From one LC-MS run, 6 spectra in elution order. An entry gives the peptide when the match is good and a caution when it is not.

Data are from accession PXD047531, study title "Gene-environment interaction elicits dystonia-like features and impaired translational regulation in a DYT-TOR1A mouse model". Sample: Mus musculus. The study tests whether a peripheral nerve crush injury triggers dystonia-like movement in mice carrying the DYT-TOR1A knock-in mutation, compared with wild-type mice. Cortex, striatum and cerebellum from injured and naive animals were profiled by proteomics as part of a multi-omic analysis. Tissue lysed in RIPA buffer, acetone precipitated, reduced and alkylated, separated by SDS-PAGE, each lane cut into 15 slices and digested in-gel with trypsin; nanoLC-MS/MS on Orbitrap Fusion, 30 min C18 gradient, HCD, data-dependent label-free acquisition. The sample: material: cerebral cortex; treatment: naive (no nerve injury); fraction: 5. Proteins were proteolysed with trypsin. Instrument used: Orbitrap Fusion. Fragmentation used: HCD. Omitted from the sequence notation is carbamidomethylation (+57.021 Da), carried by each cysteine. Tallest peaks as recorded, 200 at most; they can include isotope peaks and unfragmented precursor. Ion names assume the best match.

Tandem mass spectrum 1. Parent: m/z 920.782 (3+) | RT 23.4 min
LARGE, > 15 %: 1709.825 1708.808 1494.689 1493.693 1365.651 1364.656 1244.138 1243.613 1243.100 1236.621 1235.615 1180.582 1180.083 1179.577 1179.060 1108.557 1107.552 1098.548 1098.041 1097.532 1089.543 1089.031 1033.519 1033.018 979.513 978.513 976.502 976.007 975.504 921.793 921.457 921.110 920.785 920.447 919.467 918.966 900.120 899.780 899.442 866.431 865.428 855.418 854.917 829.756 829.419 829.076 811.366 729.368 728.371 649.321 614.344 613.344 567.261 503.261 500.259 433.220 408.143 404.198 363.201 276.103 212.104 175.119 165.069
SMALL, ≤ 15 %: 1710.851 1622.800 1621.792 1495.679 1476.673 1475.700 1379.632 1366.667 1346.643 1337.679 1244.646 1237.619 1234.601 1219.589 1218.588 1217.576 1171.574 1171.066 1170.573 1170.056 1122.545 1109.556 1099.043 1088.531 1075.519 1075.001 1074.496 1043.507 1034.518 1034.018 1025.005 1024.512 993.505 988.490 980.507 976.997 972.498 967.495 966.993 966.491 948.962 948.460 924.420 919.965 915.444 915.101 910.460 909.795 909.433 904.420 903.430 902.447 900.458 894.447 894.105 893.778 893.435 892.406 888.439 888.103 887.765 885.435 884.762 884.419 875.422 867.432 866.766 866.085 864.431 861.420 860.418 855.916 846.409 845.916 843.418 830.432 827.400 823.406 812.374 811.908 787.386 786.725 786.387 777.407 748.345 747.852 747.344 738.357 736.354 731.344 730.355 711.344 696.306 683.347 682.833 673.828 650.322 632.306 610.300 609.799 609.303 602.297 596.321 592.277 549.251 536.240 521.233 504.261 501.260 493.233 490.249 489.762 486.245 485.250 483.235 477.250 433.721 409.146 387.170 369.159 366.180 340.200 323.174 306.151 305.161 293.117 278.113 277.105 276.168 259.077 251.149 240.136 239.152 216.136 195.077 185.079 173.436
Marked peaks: y1 at 175.119, y2 at 276.168, y3 at 363.201, y4 at 500.259, y5 at 613.344, y6 at 728.371, y7 at 865.428, y7^2+ at 433.220, y8 at 978.513, y8^2+ at 489.762, y9 at 1107.552, y10 at 1235.615, y11 at 1364.656, y11^2+ at 682.833, y12 at 1493.693, y12^2+ at 747.344, y13 at 1621.792, y14 at 1708.808, y14^2+ at 854.917, y15^2+ at 918.966, y16^2+ at 975.504, y17^2+ at 1033.018, y18^2+ at 1097.532, y19^2+ at 1179.060, y19^3+ at 786.387, b2 at 276.103, b3 at 404.198, b4 at 567.261, b5 at 696.306, b7 at 924.420, b13^2+ at 827.400, b15^2+ at 948.460, b17^2+ at 1074.496, b20^2+ at 1243.100, y4-17 at 483.235, y5-17 at 596.321, y6-17 at 711.344, y10-17 at 1218.588, y10-18^2+ at 609.303, y10-17^2+ at 609.799, y11-18 at 1346.643, y11-18^2+ at 673.828, y12-18 at 1475.700, y12-17 at 1476.673, y12-18^2+ at 738.357, y14-18^2+ at 845.916, y14-17^2+ at 846.409, y15-17^2+ at 910.460, y16-18^2+ at 966.491, y17-17^2+ at 1024.512, y18-18^2+ at 1088.531, y18-17^2+ at 1089.031, y19-18^2+ at 1170.056, y19-17^2+ at 1170.573, y20-17^2+ at 1234.601, b2-64 at 212.104, b2-17 at 259.077, b3-64 at 340.200, b3-17 at 387.170, b4-64 at 503.261, b4-18 at 549.251, b5-64 at 632.306, b7-64 at 860.418, b11-17 at 1379.632, b18-17^2+ at 1122.545, precursor-17^3+ at 915.101, precursor^3+ at 920.785, KS internal at 216.136, LH internal at 251.149, LHD internal at 366.180, YED internal at 408.143, KYED internal at 536.240, b2 M+1 at 277.105, YED internal M+1 at 409.146, y7^2+ M+1 at 433.721, y4 M+1 at 501.260, b4-64 M+1 at 504.261, y10-17^2+ M+1 at 610.300, y5 M+1 at 614.344, y6 M+1 at 729.368, y12^2+ M+1 at 747.852, y19^3+ M+1 at 786.725, y14^2+ M+1 at 855.418, y14^2+ M+2 at 855.916, b7-64 M+1 at 861.420, y7 M+1 at 866.431, y7 M+2 at 867.432, y15^2+ M+1 at 919.467, y15^2+ M+2 at 919.965, b15^2+ M+1 at 948.962, y16-18^2+ M+1 at 966.993, y16-18^2+ M+2 at 967.495, y16^2+ M+1 at 976.007, y16^2+ M+2 at 976.502, y16^2+ M+3 at 976.997, y8 M+1 at 979.513, y8 M+2 at 980.507, y17-17^2+ M+1 at 1025.005, y17^2+ M+1 at 1033.519, y17^2+ M+2 at 1034.018, y17^2+ M+3 at 1034.518, b17^2+ M+1 at 1075.001, y18^2+ M+1 at 1098.041, y18^2+ M+2 at 1098.548, y18^2+ M+3 at 1099.043, y9 M+1 at 1108.557, y9 M+2 at 1109.556, y19-17^2+ M+1 at 1171.066, y19-17^2+ M+2 at 1171.574, y10-17 M+1 at 1219.589, y10 M+1 at 1236.621, y10 M+2 at 1237.619, y11 M+1 at 1365.651, y12 M+1 at 1494.689, y13 M+1 at 1622.800, y14 M+1 at 1709.825
Best candidate: M(+15.99)QKYEDIKSKEEQELHDIHSTR - secure
Monoisotopic mass: 2759.3185 Da | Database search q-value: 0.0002 | Neutral mass: 2759.324 Da

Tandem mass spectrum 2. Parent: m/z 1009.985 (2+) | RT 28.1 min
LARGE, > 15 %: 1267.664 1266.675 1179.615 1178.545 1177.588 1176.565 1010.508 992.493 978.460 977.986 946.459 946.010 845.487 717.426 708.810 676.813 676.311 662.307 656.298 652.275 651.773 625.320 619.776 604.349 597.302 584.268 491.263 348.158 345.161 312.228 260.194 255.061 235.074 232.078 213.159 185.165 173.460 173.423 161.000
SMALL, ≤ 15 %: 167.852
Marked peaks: y2 at 260.194, y4 at 491.263, y5 at 604.349, y6 at 717.426, y8 at 845.487, b2 at 235.074, b3 at 348.158, b13^2+ at 651.773, precursor-64^2+ at 977.986, ICA internal at 345.161, b13^2+ M+1 at 652.275
Best candidate: M(+15.99)SIFGHSM(+15.99)GGHGALICALK - probable
Monoisotopic mass: 2017.9536 Da | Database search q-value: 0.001 | Neutral mass: 2017.955 Da

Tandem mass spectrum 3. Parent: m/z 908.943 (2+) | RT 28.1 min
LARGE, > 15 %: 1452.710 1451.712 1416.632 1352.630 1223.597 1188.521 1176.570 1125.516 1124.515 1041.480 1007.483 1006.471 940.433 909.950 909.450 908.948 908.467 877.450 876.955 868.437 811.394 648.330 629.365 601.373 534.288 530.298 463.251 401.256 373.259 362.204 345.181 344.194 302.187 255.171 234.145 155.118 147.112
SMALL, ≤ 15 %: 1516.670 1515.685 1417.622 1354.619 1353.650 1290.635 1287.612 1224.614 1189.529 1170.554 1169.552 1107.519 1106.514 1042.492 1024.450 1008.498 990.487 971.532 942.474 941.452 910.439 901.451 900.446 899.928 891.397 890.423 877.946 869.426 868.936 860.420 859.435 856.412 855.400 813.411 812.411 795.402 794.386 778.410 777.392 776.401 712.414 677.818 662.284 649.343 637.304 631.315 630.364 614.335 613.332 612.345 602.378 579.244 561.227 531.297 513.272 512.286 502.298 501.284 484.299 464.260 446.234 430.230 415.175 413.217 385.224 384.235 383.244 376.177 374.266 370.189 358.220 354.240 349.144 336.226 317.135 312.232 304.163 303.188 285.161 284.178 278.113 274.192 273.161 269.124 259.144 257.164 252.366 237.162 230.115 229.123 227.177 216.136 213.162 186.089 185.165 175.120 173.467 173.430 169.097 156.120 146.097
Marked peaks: y1 at 147.112, y2 at 234.145, y3 at 362.204, y4 at 463.251, y5 at 534.288, y6 at 648.330, y7 at 811.394, y8 at 940.433, y9 at 1041.480, b6 at 776.401, b7 at 877.450, b9 at 1169.552, b11 at 1354.619, b11^2+ at 677.818, y2-18 at 216.136, y3-18 at 344.194, y3-17 at 345.181, y9-17 at 1024.450, b7-18 at 859.435, b7-17 at 860.420, precursor-18^2+ at 899.928, precursor^2+ at 908.948, precursor^2+ M+1 at 909.450, precursor^2+ M+2 at 909.950, y9 M+1 at 1042.492, b9 M+1 at 1170.554
Best candidate: (+42.01)-KFVEVMTEYNATQSK - secure
Monoisotopic mass: 1815.8713 Da | Neutral mass: 1815.871 Da

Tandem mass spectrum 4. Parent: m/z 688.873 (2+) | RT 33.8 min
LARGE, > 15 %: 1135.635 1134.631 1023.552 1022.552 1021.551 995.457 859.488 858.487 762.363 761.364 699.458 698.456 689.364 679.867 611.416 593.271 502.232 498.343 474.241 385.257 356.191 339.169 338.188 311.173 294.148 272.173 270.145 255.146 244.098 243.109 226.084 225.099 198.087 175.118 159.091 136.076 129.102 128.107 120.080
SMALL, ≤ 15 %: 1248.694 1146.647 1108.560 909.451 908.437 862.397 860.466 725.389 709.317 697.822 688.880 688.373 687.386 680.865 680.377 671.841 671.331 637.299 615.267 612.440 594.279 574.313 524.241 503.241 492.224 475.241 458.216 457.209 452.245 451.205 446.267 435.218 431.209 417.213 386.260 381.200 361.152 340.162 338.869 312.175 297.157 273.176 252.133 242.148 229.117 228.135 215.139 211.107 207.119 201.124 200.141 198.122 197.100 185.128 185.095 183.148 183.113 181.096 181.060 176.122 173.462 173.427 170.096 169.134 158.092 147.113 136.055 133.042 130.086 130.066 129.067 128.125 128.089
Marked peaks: y1 at 175.118, y2 at 272.173, y3 at 385.257, y4 at 498.343, y5 at 611.416, y6 at 698.456, y7 at 858.487, y8 at 1021.551, y9 at 1134.631, y10 at 1248.694, b2 at 243.109, b3 at 356.191, y1-17 at 158.092, y2-17 at 255.146, b2-18 at 225.099, b2-17 at 226.084, b3-18 at 338.188, b3-17 at 339.169, b4-17 at 502.232, precursor-18^2+ at 679.867, SL-18 internal at 183.113, NI-28 internal at 200.141, SL internal at 201.124, NI internal at 228.135, CSL internal at 361.152, CSLI internal at 474.241, imm C(cam) at 133.042, imm Y at 136.076, y1 M+1 at 176.122, y2 M+1 at 273.176, y3 M+1 at 386.260, CSLI internal M+1 at 475.241, y6 M+1 at 699.458, y7 M+1 at 859.488, y8 M+1 at 1022.552, y8 M+2 at 1023.552, y9 M+1 at 1135.635
Best candidate: QNIYCSLIIPR - secure
Monoisotopic mass: 1375.7282 Da | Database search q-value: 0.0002 | Neutral mass: 1375.731 Da

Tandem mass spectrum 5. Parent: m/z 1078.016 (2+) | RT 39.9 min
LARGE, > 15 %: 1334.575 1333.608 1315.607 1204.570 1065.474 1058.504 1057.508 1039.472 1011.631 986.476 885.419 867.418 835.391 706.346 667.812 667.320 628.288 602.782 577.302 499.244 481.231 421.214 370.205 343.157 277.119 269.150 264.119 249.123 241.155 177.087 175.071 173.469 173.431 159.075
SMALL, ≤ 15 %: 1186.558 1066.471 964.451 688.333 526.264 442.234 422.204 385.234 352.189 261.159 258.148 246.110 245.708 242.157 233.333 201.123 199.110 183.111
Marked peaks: no ion series assigned
Best candidate: not identified
Neutral mass: 2154.017 Da

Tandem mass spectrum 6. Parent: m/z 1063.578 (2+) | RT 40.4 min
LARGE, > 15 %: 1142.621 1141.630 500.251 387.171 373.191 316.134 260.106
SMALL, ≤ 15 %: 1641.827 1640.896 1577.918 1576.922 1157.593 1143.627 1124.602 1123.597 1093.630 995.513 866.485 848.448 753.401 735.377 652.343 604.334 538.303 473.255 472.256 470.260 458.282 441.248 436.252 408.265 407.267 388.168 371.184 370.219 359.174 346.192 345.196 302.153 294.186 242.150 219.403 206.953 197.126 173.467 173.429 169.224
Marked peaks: y5 at 604.334, y6 at 735.377, y7 at 848.448, y10 at 1141.630, y15 at 1640.896, b3 at 302.153, b4 at 373.191, y10-18 at 1123.597, a4 at 345.196, GMA internal at 260.106, PAM(+15.99) internal at 316.134, IMN internal at 359.174, PAM(+15.99)A internal at 387.171, IPPV internal at 407.267, PAM(+15.99)AI internal at 500.251, PPVIM internal at 538.303, y10-18 M+1 at 1124.602
Best candidate: IGMAIPAM(+15.99)AIPPVIMNTLEK - probable
Monoisotopic mass: 2125.1349 Da | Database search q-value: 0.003 | Neutral mass: 2125.141 Da